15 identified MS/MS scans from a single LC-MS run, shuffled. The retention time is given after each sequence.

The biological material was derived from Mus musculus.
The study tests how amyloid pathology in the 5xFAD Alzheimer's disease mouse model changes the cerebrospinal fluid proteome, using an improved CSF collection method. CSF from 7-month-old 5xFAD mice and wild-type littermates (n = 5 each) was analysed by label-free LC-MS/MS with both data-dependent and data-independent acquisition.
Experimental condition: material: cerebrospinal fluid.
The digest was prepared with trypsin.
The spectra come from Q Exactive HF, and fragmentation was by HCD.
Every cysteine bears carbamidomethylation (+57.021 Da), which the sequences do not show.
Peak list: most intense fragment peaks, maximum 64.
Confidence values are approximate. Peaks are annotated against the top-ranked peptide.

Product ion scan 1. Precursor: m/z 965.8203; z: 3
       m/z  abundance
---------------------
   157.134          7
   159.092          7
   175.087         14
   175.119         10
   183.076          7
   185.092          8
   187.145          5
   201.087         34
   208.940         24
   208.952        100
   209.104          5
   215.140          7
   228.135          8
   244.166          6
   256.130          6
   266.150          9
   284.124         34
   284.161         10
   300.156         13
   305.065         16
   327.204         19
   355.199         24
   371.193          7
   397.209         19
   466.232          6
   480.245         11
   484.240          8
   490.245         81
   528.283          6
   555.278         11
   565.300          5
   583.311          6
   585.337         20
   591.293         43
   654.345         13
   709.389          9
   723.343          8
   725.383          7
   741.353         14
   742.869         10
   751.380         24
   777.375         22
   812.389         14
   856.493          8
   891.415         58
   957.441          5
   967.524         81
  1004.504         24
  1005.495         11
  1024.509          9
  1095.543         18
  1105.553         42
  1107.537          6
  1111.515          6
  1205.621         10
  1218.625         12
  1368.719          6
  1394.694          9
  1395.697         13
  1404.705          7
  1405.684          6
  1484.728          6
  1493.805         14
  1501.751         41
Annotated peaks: 175.12 (y1); 490.25 (y4); 591.29 (y5); 777.38 (y6); 891.42 (y7); 1004.50 (y8); 1105.55 (y9); 1218.63 (y10); 1404.71 (y12); 1501.75 (y13); 751.38 (y13²⁺); 201.09 (b2); 300.16 (b3); 397.21 (b4); 484.24 (b5); 583.31 (b6); 654.35 (b7); 1394.69 (b17); 1484.73 (y13-NH3); 742.87 (y13-NH3²⁺); 183.08 (b2-H2O); 466.23 (b5-H2O); 565.30 (b6-H2O); 185.09 (internal-PS); 187.15 (internal-LT-CO); 215.14 (internal-LT); 228.14 (internal-IN); 256.13 (internal-APS); 266.15 (internal-VPS-H2O); 284.12 (internal-PGE); 284.16 (internal-VPS); 355.20 (internal-AVPS); 159.09 (imm W); 1395.70 (b17 iso1)
Peptide candidates: {"EAVPSVAPSGLSGGGGAPGELTINWTPMSR": "high, 99%"}
tR = 103.6 min

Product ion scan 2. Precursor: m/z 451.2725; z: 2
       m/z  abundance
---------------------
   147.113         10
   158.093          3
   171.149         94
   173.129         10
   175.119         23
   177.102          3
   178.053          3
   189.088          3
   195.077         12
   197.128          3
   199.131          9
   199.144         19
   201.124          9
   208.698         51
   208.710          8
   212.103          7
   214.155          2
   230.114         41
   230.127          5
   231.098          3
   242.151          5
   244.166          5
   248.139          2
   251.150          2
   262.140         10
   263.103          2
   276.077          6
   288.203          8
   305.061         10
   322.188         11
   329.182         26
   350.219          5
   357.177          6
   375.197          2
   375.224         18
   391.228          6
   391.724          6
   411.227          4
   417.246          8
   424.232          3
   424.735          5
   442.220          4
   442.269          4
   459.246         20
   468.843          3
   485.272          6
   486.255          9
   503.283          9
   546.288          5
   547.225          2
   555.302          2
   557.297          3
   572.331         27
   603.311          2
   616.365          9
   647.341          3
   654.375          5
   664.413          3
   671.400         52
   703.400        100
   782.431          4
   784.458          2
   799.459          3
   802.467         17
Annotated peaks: 147.11 (y1); 262.14 (y2); 375.22 (y3); 503.28 (y4); 616.37 (y5); 703.40 (y6); 802.47 (y7); 199.14 (b2); 485.27 (y4-H2O); 486.26 (y4-NH3); 784.46 (y7-H2O); 171.15 (a2); 442.27 (prec-H2O²⁺); 173.13 (internal-SL-CO); 201.12 (internal-SL); 214.16 (internal-LQ-CO); 242.15 (internal-LQ); 329.18 (internal-SLQ); 357.18 (internal-QLD)
Peptide candidates: {"VVSLQLDK": "high, 99%"}
tR = 51.4 min

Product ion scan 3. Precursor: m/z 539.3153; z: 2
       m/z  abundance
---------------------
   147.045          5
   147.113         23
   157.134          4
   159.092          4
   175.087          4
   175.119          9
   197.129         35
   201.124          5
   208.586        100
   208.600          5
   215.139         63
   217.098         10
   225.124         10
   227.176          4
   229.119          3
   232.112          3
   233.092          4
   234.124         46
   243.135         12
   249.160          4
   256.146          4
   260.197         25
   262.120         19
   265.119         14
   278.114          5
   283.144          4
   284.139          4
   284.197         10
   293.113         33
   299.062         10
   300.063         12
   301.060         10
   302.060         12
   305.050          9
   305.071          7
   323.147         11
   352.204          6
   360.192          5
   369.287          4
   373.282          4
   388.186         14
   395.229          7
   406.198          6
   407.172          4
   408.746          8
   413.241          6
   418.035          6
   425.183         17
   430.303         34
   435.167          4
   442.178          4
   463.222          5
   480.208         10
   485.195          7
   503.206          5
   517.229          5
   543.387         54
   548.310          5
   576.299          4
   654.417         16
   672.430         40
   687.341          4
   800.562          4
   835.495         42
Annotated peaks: 147.11 (y1); 260.20 (y2); 373.28 (y3); 430.30 (y4); 543.39 (y5); 672.43 (y6); 835.50 (y7); 243.14 (b2); 406.20 (b3); 654.42 (y6-H2O); 225.12 (b2-H2O); 388.19 (b3-H2O); 517.23 (b4-H2O); 687.34 (b6-H2O); 215.14 (a2); 227.18 (internal-LL); 265.12 (internal-YE-CO); 284.20 (internal-LGL); 293.11 (internal-YE); 413.24 (internal-ELGL); 463.22 (internal-YELG)
Peptide candidates: {"ELYELGLLK": "high, 99%"}
tR = 88.3 min

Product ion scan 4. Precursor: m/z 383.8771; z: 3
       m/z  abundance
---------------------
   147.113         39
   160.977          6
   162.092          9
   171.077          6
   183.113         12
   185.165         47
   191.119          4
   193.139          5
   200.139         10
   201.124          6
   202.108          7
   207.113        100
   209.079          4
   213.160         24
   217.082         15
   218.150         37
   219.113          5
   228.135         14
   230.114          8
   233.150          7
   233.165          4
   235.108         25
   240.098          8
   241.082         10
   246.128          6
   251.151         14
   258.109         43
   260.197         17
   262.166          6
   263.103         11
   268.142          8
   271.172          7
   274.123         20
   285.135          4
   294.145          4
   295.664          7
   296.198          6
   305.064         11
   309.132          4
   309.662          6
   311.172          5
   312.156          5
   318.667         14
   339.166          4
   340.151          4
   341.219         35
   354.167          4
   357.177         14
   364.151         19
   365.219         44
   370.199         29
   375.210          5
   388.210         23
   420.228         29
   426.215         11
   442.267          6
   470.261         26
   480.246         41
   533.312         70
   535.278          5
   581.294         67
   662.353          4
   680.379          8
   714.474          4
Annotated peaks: 147.11 (y1); 218.15 (y2); 365.22 (y3); 183.11 (y3²⁺); 480.25 (y4); 581.29 (y5); 213.16 (b2); 341.22 (b3); 470.26 (b4); 200.14 (y2-H2O); 201.12 (y2-NH3); 662.35 (y6-H2O); 185.17 (a2); 442.27 (a4); 339.17 (internal-VQE-H2O); 357.18 (internal-VQE); 364.15 (internal-TDF)
Peptide candidates: {"LVQEVTDFAK": "high, 99%"}
tR = 58.5 min

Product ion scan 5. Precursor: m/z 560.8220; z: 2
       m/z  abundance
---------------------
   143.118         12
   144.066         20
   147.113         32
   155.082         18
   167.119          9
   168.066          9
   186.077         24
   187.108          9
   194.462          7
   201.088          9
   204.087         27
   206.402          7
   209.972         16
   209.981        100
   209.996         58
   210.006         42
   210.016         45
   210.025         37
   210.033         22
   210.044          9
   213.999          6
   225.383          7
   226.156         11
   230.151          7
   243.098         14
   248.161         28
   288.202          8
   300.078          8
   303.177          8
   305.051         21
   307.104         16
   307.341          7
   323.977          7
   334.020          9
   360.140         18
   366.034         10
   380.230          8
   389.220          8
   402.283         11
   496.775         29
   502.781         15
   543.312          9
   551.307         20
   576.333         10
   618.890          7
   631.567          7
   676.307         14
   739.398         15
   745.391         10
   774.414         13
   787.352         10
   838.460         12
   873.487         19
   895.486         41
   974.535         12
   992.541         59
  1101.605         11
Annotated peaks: 147.11 (y1); 248.16 (y2); 576.33 (y5); 739.40 (y6); 838.46 (y7); 895.49 (y8); 992.54 (y9); 496.78 (y9²⁺); 226.16 (b2); 774.41 (b7); 873.49 (b8); 974.54 (b9); 230.15 (y2-H2O)
Peptide candidates: {"KPGVYTQVTK": "high, 99%"}
tR = 21.7 min

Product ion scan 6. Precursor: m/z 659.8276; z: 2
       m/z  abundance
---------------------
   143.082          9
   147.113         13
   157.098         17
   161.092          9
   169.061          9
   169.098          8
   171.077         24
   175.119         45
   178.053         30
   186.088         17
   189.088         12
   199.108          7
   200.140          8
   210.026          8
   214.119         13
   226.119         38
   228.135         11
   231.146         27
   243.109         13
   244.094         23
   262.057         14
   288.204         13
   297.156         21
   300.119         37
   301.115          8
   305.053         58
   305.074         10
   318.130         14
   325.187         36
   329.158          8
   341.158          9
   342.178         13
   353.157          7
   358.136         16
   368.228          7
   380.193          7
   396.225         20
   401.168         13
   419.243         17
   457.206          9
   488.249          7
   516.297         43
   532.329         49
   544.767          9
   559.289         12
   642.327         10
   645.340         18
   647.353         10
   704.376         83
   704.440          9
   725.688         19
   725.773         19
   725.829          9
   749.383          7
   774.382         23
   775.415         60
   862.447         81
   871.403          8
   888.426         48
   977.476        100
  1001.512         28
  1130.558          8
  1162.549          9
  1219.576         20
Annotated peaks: 175.12 (y1); 288.20 (y2); 419.24 (y3); 532.33 (y4); 647.35 (y5); 704.38 (y6); 775.42 (y7); 862.45 (y8); 977.48 (y9); 1162.55 (y11); 1219.58 (y12); 157.10 (b2); 214.12 (b3); 342.18 (b4); 457.21 (b5); 243.11 (internal-GGQ); 244.09 (internal-AGD); 301.12 (internal-GQD); 358.14 (internal-GGQD)
Peptide candidates: {"VGGQDSAGDLMIR": "high, 99%"}
tR = 54.9 min

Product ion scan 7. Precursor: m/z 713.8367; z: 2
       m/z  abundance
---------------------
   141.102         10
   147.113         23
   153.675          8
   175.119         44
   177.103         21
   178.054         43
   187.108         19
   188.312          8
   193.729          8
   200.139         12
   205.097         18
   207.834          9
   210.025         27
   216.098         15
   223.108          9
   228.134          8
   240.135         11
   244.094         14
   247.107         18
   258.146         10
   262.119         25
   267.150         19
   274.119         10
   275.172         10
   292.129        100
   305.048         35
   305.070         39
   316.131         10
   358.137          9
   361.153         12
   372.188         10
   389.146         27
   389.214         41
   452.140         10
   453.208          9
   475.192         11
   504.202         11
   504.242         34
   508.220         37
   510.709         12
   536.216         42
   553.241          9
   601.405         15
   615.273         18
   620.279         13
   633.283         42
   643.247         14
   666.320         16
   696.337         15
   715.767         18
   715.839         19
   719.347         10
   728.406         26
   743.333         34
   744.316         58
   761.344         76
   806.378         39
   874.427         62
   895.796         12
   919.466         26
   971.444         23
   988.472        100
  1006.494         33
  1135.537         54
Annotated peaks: 147.11 (y1); 275.17 (y2); 389.21 (y3); 504.24 (y4); 633.28 (y5); 761.34 (y6); 874.43 (y7); 988.47 (y8); 1135.54 (y9); 292.13 (b3); 553.24 (b5); 666.32 (b6); 258.15 (y2-NH3); 372.19 (y3-NH3); 615.27 (y5-H2O); 743.33 (y6-H2O); 744.32 (y6-NH3); 971.44 (y8-NH3); 274.12 (b3-H2O); 536.22 (b5-NH3); 177.10 (internal-GF-CO); 200.14 (internal-NL-CO); 205.10 (internal-GF); 228.13 (internal-NL); 262.12 (internal-FN); 358.14 (internal-DNQ)
Peptide candidates: {"SGFFNLQEDNQK": "high, 99%"}
tR = 66.9 min

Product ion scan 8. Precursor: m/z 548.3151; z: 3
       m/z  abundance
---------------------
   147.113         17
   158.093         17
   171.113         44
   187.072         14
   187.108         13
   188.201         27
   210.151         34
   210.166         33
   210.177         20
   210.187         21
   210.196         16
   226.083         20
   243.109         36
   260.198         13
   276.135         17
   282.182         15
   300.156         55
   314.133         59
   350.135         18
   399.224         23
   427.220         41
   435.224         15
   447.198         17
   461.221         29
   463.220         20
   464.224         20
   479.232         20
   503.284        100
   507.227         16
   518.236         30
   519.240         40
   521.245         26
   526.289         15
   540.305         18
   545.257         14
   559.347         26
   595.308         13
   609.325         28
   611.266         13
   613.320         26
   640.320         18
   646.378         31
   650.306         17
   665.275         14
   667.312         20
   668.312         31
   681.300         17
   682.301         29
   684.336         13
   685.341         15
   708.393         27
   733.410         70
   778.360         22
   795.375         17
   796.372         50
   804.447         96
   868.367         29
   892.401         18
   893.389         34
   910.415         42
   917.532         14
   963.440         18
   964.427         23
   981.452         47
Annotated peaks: 147.11 (y1); 260.20 (y2); 559.35 (y5); 646.38 (y6); 733.41 (y7); 804.45 (y8); 917.53 (y9); 187.11 (b2); 613.32 (b6); 282.18 (b3-H2O); 595.31 (b6-H2O); 708.39 (b7-H2O); 300.16 (internal-GEI); 314.13 (internal-PTD); 399.22 (internal-SIPT); 427.22 (internal-IPTD); 540.31 (internal-PTDLI)
Peptide candidates: {"VSIPTDLIASSGEIIK": "high, 99%"}
tR = 102.0 min

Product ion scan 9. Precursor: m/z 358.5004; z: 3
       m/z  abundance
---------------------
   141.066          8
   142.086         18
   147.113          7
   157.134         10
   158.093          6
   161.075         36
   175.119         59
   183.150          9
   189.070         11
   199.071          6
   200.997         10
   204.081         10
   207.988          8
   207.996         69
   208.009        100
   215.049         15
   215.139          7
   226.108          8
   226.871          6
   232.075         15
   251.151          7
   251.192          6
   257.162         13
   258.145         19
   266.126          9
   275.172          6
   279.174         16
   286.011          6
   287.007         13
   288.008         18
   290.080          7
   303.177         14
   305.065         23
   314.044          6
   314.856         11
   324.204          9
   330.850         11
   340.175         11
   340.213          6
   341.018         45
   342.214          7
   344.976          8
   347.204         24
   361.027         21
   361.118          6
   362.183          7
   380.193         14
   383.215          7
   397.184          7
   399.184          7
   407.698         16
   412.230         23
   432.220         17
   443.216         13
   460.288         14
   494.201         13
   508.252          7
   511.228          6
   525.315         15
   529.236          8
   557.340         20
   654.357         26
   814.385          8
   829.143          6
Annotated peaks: 147.11 (y1); 275.17 (y2); 412.23 (y3); 525.32 (y4); 654.36 (y5); 814.39 (y6); 407.70 (y6²⁺); 443.22 (y7²⁺); 189.07 (b2); 257.16 (y2-H2O); 258.15 (y2-NH3); 399.18 (y6-NH3²⁺); 161.08 (a2)
Peptide candidates: {"GMACEIHQK": "high, 99%"}
tR = 16.7 min

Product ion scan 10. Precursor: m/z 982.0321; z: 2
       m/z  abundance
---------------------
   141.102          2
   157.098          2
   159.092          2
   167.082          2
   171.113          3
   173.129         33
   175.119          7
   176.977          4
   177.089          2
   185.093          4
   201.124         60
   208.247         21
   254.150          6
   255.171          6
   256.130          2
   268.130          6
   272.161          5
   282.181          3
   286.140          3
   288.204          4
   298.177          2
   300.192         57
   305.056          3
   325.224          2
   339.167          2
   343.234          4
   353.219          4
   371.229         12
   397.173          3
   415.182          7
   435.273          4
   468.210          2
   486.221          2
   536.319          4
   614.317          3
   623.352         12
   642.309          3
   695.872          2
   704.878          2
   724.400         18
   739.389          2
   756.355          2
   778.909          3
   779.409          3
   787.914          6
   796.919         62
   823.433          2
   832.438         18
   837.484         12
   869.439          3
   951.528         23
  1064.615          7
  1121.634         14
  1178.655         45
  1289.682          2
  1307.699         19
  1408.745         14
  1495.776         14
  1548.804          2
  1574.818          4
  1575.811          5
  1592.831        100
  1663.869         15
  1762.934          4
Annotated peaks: 175.12 (y1); 288.20 (y2); 435.27 (y3); 536.32 (y4); 623.35 (y5); 724.40 (y6); 837.48 (y7); 951.53 (y8); 1064.62 (y9); 1121.63 (y10); 1178.66 (y11); 1307.70 (y12); 1408.75 (y13); 704.88 (y13²⁺); 1495.78 (y14); 1592.83 (y15); 796.92 (y15²⁺); 1663.87 (y16); 832.44 (y16²⁺); 1762.93 (y17); 201.12 (b2); 300.19 (b3); 371.23 (b4); 1289.68 (y12-H2O); 695.87 (y13-H2O²⁺); 739.39 (y14-H2O²⁺); 1574.82 (y15-H2O); 1575.81 (y15-NH3); 787.91 (y15-H2O²⁺); 823.43 (y16-H2O²⁺); 282.18 (b3-H2O); 353.22 (b4-H2O); 173.13 (a2); 343.23 (a4); 157.10 (internal-PS-CO); 167.08 (internal-PS-H2O); 171.11 (internal-VA); 185.09 (internal-PS); 256.13 (internal-APS); 268.13 (internal-PST-H2O); 286.14 (internal-PST); 415.18 (internal-PSTE)
Peptide candidates: {"TVVAPSTEGGLNLTSTFLR": "high, 99%"}
tR = 100.9 min

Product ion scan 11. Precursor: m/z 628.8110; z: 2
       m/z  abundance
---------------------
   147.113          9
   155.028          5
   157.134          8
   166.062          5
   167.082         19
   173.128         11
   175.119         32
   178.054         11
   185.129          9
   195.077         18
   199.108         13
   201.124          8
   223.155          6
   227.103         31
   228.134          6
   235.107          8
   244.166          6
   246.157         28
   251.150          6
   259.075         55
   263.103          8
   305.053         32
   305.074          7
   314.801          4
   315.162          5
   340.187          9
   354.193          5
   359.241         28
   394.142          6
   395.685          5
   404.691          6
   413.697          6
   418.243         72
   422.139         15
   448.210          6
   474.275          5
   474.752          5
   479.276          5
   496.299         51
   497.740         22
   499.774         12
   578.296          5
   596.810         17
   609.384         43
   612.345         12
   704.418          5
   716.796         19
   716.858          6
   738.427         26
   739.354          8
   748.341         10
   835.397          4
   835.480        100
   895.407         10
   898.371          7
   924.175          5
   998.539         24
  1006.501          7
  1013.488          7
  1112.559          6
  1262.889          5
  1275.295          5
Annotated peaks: 175.12 (y1); 246.16 (y2); 359.24 (y3); 496.30 (y4); 609.38 (y5); 738.43 (y6); 835.48 (y7); 418.24 (y7²⁺); 998.54 (y8); 499.77 (y8²⁺); 259.08 (b2); 422.14 (b3); 898.37 (b7); 479.28 (y4-NH3); 195.08 (b2-CH4SO); 394.14 (a3); 596.81 (prec-CH4SO²⁺); 157.13 (internal-IA-CO); 185.13 (internal-IA); 199.11 (internal-PE-CO); 223.16 (internal-LH-CO); 227.10 (internal-PE); 251.15 (internal-LH); 340.19 (internal-PEL)
Peptide candidates: {"(pyro)-QM(ox)YPELHIAR": "high, 99%"}
tR = 64.7 min

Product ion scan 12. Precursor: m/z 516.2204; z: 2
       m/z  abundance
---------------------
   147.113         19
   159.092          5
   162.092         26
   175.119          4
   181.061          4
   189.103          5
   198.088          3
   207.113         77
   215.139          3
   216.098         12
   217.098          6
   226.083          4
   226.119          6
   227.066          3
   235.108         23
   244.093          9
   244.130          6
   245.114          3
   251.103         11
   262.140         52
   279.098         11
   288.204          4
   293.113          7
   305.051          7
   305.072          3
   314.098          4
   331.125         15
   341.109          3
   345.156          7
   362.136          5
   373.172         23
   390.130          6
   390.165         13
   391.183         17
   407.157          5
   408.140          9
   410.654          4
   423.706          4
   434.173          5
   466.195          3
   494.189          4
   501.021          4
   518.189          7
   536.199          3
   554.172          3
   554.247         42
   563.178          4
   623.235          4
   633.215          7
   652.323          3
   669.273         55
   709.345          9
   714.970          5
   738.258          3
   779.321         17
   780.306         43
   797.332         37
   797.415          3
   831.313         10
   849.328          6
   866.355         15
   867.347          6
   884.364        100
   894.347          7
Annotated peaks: 147.11 (y1); 262.14 (y2); 391.18 (y3); 554.25 (y4); 669.27 (y5); 797.33 (y6); 884.36 (y7); 235.11 (b2); 244.13 (y2-H2O); 245.11 (y2-NH3); 373.17 (y3-H2O); 779.32 (y6-H2O); 780.31 (y6-NH3); 390.17 (y6-H2O²⁺); 866.36 (y7-H2O); 434.17 (y7-NH3²⁺); 217.10 (b2-H2O); 345.16 (b3-H2O); 207.11 (a2); 198.09 (internal-SQ-H2O); 216.10 (internal-SQ); 244.09 (internal-QD); 251.10 (internal-DY-CO); 279.10 (internal-DY); 293.11 (internal-YE); 331.13 (internal-SQD); 390.13 (internal-DYE-H2O); 407.16 (internal-QDY); 408.14 (internal-DYE); 494.19 (internal-SQDY); 536.20 (internal-QDYE)
Peptide candidates: {"FSQDYEDK": "high, 99%"}
tR = 25.4 min

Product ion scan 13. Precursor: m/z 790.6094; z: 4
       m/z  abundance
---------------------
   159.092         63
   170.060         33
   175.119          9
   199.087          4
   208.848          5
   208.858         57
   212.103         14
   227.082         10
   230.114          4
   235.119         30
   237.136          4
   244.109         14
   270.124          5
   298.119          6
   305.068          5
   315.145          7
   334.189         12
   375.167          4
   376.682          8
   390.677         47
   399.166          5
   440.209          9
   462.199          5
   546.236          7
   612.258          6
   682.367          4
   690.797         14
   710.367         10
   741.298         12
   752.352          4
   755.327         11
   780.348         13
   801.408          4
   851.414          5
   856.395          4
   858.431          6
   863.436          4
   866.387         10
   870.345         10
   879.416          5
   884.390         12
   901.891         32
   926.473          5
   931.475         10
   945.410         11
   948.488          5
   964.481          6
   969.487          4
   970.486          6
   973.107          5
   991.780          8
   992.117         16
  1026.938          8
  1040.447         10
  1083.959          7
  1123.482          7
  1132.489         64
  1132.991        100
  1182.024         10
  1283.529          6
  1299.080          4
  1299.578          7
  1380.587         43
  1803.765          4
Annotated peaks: 175.12 (y1); 612.26 (y4); 741.30 (y5); 870.35 (y6); 1040.45 (y8); 1283.53 (y10); 1380.59 (y11); 690.80 (y11²⁺); 901.89 (y15²⁺); 945.41 (y16²⁺); 1026.94 (y17²⁺); 1083.96 (y18²⁺); 1132.49 (y19²⁺); 755.33 (y19³⁺); 1182.02 (y20²⁺); 1299.08 (y22²⁺); 866.39 (y22³⁺); 991.78 (y26³⁺); 244.11 (b2); 315.15 (b3); 298.12 (y4-NH3²⁺); 1123.48 (y19-H2O²⁺); 212.10 (internal-PN); 230.11 (internal-GAT); 235.12 (internal-PH); 237.14 (internal-HV); 334.19 (internal-PHV); 375.17 (internal-PNY); 462.20 (internal-PNYS); 159.09 (imm W); 992.12 (y26³⁺ iso1); 1132.99 (y19²⁺ iso1); 1299.58 (y22²⁺ iso1)
Peptide candidates: {"WGATFPHVPNYSPSTHPNEGLEENYCR": "high, 99%"}
tR = 75.8 min

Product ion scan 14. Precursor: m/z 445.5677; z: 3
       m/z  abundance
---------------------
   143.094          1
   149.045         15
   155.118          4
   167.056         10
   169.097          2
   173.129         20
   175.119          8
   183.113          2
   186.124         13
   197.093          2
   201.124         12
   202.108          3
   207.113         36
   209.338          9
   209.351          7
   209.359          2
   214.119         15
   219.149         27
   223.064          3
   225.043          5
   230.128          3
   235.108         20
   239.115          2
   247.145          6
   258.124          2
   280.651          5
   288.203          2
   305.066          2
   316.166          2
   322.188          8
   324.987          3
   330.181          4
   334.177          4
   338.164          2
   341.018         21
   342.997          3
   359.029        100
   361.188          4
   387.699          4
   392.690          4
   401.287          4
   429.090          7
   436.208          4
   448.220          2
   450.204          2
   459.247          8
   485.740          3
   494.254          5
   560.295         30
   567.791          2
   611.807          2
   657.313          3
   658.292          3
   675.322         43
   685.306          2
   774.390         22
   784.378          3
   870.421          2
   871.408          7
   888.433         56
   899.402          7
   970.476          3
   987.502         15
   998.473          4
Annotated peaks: 175.12 (y1); 322.19 (y2); 459.25 (y3); 230.13 (y3²⁺); 560.30 (y4); 280.65 (y4²⁺); 675.32 (y5); 338.16 (y5²⁺); 774.39 (y6); 387.70 (y6²⁺); 888.43 (y7); 987.50 (y8); 494.25 (y8²⁺); 567.79 (y9²⁺); 201.12 (b2); 657.31 (y5-H2O); 658.29 (y5-NH3); 870.42 (y7-H2O); 871.41 (y7-NH3); 436.21 (y7-NH3²⁺); 970.48 (y8-NH3); 485.74 (y8-NH3²⁺); 183.11 (b2-H2O); 330.18 (b3-H2O); 173.13 (a2); 186.12 (internal-VN-CO); 207.11 (internal-SF-CO); 214.12 (internal-VN); 219.15 (internal-FV-CO); 235.11 (internal-SF); 239.12 (internal-TH); 247.15 (internal-FV); 316.17 (internal-SFV-H2O); 334.18 (internal-SFV); 361.19 (internal-FVN); 448.22 (internal-SFVN)
Peptide candidates: {"LSFVNVDTHFR": "high, 99%"}
tR = 72.2 min

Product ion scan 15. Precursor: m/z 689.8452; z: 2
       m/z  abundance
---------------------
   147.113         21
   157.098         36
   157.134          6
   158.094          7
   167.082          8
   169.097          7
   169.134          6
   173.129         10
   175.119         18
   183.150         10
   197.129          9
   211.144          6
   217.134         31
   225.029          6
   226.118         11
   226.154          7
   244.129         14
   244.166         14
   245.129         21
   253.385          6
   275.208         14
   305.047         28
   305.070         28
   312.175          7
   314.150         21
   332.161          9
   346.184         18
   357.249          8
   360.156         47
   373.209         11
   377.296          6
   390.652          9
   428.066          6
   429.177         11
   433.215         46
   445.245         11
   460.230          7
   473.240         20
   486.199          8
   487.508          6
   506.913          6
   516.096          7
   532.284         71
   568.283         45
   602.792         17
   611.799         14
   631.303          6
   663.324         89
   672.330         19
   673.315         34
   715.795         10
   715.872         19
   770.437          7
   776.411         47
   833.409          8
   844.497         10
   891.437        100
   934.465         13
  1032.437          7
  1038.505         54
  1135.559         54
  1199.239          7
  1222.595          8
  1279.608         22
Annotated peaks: 175.12 (y1); 346.18 (y3); 433.22 (y4); 532.28 (y5); 663.32 (y6); 776.41 (y7); 891.44 (y8); 1038.51 (y9); 1135.56 (y10); 568.28 (y10²⁺); 1222.60 (y11); 611.80 (y11²⁺); 1279.61 (y12); 157.10 (b2); 244.13 (b3); 158.09 (y1-NH3); 602.79 (y11-H2O²⁺); 631.30 (y12-H2O²⁺); 226.12 (b3-H2O); 217.13 (internal-PF-CO); 245.13 (internal-PF); 314.15 (internal-SPF-H2O); 332.16 (internal-SPF); 360.16 (internal-PFD); 473.24 (internal-PFDL)
Peptide candidates: {"VGSPFDLMVSGNR": "high, 99%"}
tR = 87.0 min